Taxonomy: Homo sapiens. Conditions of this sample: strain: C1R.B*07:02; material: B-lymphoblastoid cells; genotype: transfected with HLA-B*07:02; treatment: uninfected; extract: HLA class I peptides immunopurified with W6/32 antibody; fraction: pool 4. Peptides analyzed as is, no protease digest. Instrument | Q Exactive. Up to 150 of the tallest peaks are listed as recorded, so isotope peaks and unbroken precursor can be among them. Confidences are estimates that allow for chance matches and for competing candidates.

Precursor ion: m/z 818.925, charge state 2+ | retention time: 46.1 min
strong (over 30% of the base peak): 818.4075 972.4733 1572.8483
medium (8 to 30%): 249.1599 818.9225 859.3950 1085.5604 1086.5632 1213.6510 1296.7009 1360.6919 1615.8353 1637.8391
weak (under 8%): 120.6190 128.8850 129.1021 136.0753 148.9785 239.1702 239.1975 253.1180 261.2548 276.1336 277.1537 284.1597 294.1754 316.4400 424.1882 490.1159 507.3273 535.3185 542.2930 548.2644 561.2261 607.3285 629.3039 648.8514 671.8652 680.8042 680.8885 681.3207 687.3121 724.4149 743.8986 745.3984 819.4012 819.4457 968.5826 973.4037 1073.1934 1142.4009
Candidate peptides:
1. YLM[Oxidation]KILTERGYSF: 99%
Modifications: oxidation on M3; Theoretical neutral mass: 1635.8331 Da; Bonds covered: 7 of 12; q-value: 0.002; Order not shown by the fragments: Y1-L2, T7-E8, R9-Y11, S12-F13
Fragment annotation: y2 +SF = 253.1180, y5 +RGY = 629.3039, y7 +TE = 859.3950, y8 +L = 972.4733, y9 +I = 1085.5604, y10 +K = 1213.6510, y10++ = 607.3285, y11 +M[Oxidation] = 1360.6919, b2 +YL = 277.1537, b3 +M[Oxidation] = 424.1882, a2 = 249.1599, p++ = 818.9225, immonium Y = 136.0753, y9 M+1 = 1086.5632